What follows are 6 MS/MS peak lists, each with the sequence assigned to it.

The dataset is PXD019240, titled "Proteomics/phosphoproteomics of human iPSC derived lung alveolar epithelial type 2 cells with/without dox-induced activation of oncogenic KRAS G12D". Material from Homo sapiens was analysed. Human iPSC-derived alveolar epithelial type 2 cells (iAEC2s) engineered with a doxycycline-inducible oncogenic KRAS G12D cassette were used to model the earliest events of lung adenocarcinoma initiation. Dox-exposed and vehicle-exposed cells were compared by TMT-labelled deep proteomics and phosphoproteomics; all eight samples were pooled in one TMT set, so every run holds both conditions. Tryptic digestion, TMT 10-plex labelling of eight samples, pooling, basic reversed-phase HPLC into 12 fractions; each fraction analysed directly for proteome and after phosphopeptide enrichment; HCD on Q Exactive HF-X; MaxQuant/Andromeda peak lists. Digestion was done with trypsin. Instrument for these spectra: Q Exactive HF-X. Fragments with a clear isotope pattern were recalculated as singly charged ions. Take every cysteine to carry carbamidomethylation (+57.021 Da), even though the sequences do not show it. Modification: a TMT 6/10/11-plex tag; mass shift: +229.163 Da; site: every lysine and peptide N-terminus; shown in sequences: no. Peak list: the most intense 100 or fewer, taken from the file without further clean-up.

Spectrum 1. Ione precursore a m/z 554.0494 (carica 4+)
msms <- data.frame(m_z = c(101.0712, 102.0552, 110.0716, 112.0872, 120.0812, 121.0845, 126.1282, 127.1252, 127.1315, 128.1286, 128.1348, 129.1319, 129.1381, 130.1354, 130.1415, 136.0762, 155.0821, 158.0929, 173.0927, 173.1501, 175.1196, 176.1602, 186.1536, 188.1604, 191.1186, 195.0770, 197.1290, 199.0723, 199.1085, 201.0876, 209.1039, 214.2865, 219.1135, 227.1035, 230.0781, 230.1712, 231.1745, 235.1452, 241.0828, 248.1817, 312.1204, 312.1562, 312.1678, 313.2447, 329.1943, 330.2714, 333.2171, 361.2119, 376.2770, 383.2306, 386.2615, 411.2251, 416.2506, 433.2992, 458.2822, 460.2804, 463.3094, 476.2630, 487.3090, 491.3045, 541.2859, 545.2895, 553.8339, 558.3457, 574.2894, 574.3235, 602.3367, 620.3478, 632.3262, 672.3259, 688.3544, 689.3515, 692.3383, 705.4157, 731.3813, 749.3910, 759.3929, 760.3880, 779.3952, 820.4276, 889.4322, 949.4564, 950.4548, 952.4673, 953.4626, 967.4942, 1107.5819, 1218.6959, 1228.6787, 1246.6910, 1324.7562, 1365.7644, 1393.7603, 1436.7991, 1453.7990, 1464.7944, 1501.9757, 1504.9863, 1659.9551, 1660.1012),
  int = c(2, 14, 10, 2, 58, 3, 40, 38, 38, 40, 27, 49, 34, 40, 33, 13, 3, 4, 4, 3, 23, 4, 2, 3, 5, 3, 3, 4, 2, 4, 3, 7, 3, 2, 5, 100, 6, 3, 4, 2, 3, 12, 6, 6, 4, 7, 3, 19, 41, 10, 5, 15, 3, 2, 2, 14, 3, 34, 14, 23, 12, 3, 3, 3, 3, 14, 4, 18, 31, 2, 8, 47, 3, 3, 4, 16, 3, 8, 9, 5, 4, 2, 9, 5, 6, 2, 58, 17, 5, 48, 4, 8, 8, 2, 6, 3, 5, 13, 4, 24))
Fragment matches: Imm-E = 102.0552; Imm-F = 120.0812; Imm-F isotope = 121.0845; reporter ion = 126.1282; reporter ion = 127.1252; reporter ion = 127.1315; reporter ion = 128.1286; reporter ion = 128.1348; reporter ion = 129.1319; reporter ion = 129.1381; reporter ion = 130.1354; reporter ion = 130.1415; cleaved tag = 230.1712; cleaved tag isotope = 231.1745; a1 = 333.2171; b1 = 361.2119; y1 = 376.2770; b2 = 460.2804; y2 = 491.3045; int. AEK = 558.3457; b3 = 574.3235; y3-H2O = 602.3367; y3 = 620.3478; b4-NH3 = 672.3259; b4 = 689.3515; int. AEKF = 705.4157; y4-H2O = 731.3813; y4 = 749.3910; b5 = 760.3880; y5 = 820.4276; b6 = 889.4322; y6 = 967.4942; a7 = 1218.6959; b7-H2O = 1228.6787; b7 = 1246.6910; y7 = 1324.7562; a8 = 1365.7644; b8 = 1393.7603; a9 = 1436.7991; y8 = 1453.7990; b9 = 1464.7944
Proposed peptides:
1. MVNDAEKFAEEDK (near certain)

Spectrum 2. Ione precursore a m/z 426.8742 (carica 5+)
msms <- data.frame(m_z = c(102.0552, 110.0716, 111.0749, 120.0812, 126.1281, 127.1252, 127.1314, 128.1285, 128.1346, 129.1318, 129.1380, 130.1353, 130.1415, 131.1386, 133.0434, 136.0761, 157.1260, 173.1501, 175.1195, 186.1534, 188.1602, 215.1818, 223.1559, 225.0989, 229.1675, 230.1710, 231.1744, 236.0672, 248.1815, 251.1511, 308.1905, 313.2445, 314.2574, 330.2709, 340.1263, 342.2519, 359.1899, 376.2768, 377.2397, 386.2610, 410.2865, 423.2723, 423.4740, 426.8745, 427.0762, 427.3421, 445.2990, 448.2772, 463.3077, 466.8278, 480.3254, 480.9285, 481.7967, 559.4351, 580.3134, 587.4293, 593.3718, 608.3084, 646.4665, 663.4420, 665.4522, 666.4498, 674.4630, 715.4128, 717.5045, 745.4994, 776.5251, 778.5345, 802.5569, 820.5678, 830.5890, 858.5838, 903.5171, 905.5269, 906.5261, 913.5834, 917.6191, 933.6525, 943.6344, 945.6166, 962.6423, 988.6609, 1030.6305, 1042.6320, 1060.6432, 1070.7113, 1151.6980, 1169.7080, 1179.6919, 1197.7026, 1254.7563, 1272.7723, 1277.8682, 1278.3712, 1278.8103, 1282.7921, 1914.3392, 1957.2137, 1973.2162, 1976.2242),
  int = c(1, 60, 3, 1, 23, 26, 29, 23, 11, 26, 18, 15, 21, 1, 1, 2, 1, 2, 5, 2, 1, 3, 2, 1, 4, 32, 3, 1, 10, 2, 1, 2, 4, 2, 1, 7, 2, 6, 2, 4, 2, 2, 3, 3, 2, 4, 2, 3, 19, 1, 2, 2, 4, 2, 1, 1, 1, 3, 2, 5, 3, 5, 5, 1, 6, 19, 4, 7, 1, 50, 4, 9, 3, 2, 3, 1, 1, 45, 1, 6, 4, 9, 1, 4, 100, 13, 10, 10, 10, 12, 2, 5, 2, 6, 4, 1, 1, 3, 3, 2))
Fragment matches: Imm-H = 110.0716; Imm-H isotope = 111.0749; reporter ion = 126.1281; reporter ion = 127.1252; reporter ion = 127.1314; reporter ion = 128.1285; reporter ion = 128.1346; reporter ion = 129.1318; reporter ion = 129.1380; reporter ion = 130.1353; reporter ion = 130.1415; reporter ion = 131.1386; y2-H2O++ = 223.1559; cleaved tag = 230.1710; cleaved tag isotope = 231.1744; int. HL = 251.1511; int. SDH = 340.1263; y1 = 376.2768; p-H2O^5 = 423.2723; p-NH3^5 = 423.4740; p^5 = 426.8745; p^5 isotope = 427.0762; y2-H2O = 445.2990; y2 = 463.3077; a1 = 559.4351; b1 = 587.4293; y6++ = 593.3718; a2 = 646.4665; b2 = 674.4630; a3 = 717.5045; b3 = 745.4994; y3-H2O = 802.5569; y3 = 820.5678; a4 = 830.5890; b4 = 858.5838; a5 = 917.6191; y4 = 933.6525; b5 = 945.6166; b6-H2O = 1042.6320; b6 = 1060.6432; y5 = 1070.7113; a7 = 1169.7080; b7-H2O = 1179.6919; b7 = 1197.7026; y7-H2O = 1254.7563; y7 = 1272.7723
Proposed peptides:
1. KSAISDHLKSK (near certain)

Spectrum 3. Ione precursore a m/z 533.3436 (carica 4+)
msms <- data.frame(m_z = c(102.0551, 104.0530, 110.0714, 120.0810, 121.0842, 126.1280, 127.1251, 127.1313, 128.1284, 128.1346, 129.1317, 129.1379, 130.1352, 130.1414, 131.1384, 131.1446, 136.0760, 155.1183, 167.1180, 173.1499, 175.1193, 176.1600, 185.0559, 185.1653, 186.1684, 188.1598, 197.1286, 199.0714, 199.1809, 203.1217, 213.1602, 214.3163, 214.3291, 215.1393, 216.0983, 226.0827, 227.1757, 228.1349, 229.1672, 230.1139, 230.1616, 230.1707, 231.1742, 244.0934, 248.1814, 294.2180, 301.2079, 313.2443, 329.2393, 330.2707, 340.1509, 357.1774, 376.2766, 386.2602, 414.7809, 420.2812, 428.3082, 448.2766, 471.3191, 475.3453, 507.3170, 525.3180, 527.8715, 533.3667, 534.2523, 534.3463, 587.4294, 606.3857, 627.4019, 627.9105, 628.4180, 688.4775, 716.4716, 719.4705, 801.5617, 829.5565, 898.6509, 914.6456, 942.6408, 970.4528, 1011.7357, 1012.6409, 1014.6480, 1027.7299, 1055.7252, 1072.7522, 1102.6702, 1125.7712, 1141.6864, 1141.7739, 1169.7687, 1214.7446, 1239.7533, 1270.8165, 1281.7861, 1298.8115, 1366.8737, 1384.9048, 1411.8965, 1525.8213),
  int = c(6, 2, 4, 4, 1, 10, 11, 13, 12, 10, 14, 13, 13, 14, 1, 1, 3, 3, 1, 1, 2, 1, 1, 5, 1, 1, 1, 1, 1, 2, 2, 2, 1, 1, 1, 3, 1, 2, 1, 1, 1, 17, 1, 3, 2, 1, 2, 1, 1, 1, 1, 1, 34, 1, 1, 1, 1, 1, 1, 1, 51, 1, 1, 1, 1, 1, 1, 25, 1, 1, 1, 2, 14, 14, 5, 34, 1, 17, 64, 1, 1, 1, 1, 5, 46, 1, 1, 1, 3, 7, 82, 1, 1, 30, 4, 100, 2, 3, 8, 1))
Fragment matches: Imm-E = 102.0551; Imm-M = 104.0530; reporter ion = 126.1280; reporter ion = 127.1251; reporter ion = 127.1313; reporter ion = 128.1284; reporter ion = 128.1346; reporter ion = 129.1317; reporter ion = 129.1379; reporter ion = 130.1352; reporter ion = 130.1414; reporter ion = 131.1384; reporter ion = 131.1446; int. LV-CO = 185.1653; int. LV-CO isotope = 186.1684; int. LI-CO = 199.1809; int. LV = 213.1602; int. NE-CO = 216.0983; int. NE-H2O = 226.0827; int. LI = 227.1757; int. IN = 228.1349; cleaved tag = 230.1707; cleaved tag isotope = 231.1742; int. NE = 244.0934; b1++ = 294.2180; int. INE = 357.1774; y1 = 376.2766; y2 = 507.3170; b1 = 587.4294; y3 = 606.3857; a2 = 688.4775; b2 = 716.4716; y4 = 719.4705; a3 = 801.5617; b3 = 829.5565; a4 = 914.6456; b4 = 942.6408; a5 = 1027.7299; b5 = 1055.7252; a6 = 1141.7739; b6 = 1169.7687; a7 = 1270.8165; b7-NH3 = 1281.7861; b7 = 1298.8115; b8 = 1411.8965
Proposed peptides:
1. KELIINEILVMK (near certain)

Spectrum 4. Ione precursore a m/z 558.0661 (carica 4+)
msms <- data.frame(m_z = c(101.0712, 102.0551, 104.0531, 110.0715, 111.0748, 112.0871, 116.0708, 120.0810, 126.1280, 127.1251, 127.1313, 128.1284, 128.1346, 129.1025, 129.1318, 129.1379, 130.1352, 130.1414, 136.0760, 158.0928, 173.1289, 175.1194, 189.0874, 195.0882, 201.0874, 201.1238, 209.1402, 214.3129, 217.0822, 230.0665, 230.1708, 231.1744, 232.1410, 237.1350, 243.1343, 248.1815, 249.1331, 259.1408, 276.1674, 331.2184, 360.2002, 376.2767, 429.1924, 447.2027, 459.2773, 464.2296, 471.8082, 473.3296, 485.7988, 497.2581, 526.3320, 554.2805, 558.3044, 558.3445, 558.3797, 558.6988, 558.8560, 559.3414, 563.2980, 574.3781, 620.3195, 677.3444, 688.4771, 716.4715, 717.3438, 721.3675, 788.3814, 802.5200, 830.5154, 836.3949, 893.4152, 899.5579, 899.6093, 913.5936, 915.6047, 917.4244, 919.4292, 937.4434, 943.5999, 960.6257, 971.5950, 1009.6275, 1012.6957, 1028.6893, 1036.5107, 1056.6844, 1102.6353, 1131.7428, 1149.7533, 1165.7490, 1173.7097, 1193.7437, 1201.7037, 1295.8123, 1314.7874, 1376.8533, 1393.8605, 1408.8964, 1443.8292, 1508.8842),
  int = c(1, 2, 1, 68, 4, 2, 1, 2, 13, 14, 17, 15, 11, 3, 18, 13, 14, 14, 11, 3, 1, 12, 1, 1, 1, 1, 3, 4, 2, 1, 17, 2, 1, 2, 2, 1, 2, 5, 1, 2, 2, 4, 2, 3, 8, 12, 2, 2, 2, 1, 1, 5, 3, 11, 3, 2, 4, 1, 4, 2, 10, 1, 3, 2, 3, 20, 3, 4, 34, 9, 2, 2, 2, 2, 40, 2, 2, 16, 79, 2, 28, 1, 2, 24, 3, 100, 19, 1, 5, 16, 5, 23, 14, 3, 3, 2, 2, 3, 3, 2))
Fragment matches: Imm-E = 102.0551; Imm-M = 104.0531; Imm-H = 110.0715; Imm-H isotope = 111.0748; Imm-R-NH3 = 112.0871; reporter ion = 126.1280; reporter ion = 127.1251; reporter ion = 127.1313; reporter ion = 128.1284; reporter ion = 128.1346; reporter ion = 129.1318; reporter ion = 129.1379; reporter ion = 130.1352; reporter ion = 130.1414; y1-NH3 = 158.0928; int. VT-CO = 173.1289; y1 = 175.1194; int. TD-CO = 189.0874; int. VT = 201.1238; int. HV-CO = 209.1402; int. TD = 217.0822; cleaved tag = 230.1708; cleaved tag isotope = 231.1744; int. HV = 237.1350; y2-NH3 = 259.1408; y2 = 276.1674; a1 = 331.2184; y4-NH3 = 447.2027; y4 = 464.2296; y5 = 563.2980; y6 = 620.3195; a2 = 688.4771; b2 = 716.4715; y7 = 721.3675; a3 = 802.5200; b3 = 830.5154; y8 = 836.3949; a4 = 915.6047; y9-H2O = 919.4292; y9 = 937.4434; b4 = 943.5999; a5 = 1028.6893; y10 = 1036.5107; b5 = 1056.6844; a6 = 1165.7490; b6 = 1193.7437; b8 = 1393.8605; b9 = 1508.8842
Proposed peptides:
1. EKNLLHVTDTGVGMTR (near certain)

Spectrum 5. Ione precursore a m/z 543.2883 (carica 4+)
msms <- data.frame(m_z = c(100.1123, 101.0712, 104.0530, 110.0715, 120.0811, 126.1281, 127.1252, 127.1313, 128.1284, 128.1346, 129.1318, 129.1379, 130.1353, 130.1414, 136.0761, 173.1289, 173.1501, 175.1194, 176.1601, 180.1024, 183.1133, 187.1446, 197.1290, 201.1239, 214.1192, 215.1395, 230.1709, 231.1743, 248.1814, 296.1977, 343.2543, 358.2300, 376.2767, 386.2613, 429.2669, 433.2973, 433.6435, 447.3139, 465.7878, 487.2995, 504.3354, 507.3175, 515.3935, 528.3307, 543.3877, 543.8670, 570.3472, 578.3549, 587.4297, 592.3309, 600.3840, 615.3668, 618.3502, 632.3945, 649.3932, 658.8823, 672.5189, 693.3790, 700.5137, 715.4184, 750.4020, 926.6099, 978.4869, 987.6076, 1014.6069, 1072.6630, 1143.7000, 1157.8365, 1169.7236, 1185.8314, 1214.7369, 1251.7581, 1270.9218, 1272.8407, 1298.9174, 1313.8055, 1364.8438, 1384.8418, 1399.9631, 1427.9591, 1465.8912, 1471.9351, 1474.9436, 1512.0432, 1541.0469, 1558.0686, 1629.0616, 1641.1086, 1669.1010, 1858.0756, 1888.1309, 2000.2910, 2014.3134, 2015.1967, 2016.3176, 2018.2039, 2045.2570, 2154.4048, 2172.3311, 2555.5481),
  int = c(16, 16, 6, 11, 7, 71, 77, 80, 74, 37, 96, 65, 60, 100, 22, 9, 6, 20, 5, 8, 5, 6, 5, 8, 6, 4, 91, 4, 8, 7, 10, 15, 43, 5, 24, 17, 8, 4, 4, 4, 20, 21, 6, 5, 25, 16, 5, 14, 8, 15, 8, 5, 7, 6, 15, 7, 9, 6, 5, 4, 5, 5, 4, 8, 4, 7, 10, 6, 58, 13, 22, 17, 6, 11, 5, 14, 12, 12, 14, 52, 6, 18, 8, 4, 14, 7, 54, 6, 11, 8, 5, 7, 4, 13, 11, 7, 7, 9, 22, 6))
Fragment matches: Imm-Q = 101.0712; Imm-M = 104.0530; reporter ion = 126.1281; reporter ion = 127.1252; reporter ion = 127.1313; reporter ion = 128.1284; reporter ion = 128.1346; reporter ion = 129.1318; reporter ion = 129.1379; reporter ion = 130.1353; reporter ion = 130.1414; Imm-Y = 136.0761; cleaved tag = 230.1709; cleaved tag isotope = 231.1743; b1 = 358.2300; y1 = 376.2767; b2 = 429.2669; y2 = 507.3175; y3 = 578.3549; b3 = 592.3309; y4 = 649.3932; b4 = 693.3790; b5 = 750.4020; b7 = 978.4869
Proposed peptides:
1. QAYTGNNSSQIQAAMK (near certain)

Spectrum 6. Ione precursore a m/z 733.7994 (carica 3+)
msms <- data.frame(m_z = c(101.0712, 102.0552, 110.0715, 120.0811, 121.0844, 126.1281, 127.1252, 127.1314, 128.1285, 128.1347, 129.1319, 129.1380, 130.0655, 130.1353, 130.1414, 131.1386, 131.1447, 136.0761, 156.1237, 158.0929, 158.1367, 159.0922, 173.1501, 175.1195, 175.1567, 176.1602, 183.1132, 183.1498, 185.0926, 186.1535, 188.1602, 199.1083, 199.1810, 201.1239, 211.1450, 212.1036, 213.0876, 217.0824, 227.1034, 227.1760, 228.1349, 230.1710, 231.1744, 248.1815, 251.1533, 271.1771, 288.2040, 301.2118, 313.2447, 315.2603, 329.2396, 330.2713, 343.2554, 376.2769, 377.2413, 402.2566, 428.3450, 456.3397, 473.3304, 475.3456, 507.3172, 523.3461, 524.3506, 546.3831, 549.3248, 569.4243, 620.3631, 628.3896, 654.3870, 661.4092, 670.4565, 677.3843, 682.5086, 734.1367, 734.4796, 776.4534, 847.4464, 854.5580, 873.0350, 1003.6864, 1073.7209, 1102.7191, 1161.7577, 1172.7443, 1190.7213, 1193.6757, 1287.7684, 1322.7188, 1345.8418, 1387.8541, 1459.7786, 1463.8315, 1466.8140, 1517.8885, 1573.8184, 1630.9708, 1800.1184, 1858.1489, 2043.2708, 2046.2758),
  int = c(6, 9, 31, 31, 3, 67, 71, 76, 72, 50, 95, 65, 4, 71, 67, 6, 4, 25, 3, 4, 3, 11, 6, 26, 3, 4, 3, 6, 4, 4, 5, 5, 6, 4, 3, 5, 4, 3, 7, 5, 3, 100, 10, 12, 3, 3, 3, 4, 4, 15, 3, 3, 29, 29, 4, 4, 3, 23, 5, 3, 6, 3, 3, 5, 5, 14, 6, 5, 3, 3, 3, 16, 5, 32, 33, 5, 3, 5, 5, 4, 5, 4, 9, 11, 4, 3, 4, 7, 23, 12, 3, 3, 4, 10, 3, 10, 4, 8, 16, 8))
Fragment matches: reporter ion = 126.1281; reporter ion = 127.1252; reporter ion = 127.1314; reporter ion = 128.1285; reporter ion = 128.1347; reporter ion = 129.1319; reporter ion = 129.1380; reporter ion = 130.1353; reporter ion = 130.1414; reporter ion = 131.1386; reporter ion = 131.1447; y1-NH3 = 158.0929; y1 = 175.1195; cleaved tag = 230.1710; cleaved tag isotope = 231.1744; y2-NH3 = 271.1771; y2 = 288.2040; a1 = 315.2603; b1 = 343.2554; a2 = 428.3450; b2 = 456.3397; b3 = 569.4243; b4 = 682.5086; b6 = 854.5580; y8 = 1102.7191; y11 = 1345.8418; y13 = 1517.8885; y14 = 1630.9708
Proposed peptides:
1. LLIIGDSGVGKSSLLLR (near certain)